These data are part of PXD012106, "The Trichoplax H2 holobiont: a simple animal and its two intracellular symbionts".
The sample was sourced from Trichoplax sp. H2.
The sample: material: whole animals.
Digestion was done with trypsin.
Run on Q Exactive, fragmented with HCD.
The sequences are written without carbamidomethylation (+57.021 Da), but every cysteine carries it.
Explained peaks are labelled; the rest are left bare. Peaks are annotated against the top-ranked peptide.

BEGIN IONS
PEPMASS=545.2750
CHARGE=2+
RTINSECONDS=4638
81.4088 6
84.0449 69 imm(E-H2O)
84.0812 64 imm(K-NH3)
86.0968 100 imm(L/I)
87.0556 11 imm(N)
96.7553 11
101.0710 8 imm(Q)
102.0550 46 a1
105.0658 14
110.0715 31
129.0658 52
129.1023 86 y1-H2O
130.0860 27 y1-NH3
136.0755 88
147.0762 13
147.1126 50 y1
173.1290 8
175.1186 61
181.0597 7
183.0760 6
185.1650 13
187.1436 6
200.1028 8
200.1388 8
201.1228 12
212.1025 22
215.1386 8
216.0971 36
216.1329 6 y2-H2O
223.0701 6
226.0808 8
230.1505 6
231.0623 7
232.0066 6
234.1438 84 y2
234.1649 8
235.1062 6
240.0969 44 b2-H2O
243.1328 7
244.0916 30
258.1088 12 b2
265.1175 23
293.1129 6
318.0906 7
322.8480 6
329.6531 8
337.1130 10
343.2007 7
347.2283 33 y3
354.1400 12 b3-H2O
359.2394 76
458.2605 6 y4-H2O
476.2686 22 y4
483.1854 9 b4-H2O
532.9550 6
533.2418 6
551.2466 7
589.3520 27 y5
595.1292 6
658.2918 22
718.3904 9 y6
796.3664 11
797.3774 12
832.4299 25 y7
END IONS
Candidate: EQNELEISK (0.99)
Mods: none
Molecular formula: C45H76N12O19
Calculated monoisotopic mass: 1088.5350 Da
Precursor error: +0.4 ppm
Explained intensity: 51%
Backbone bonds with an ion: 7 of 8
Observed mass: 1088.535 Da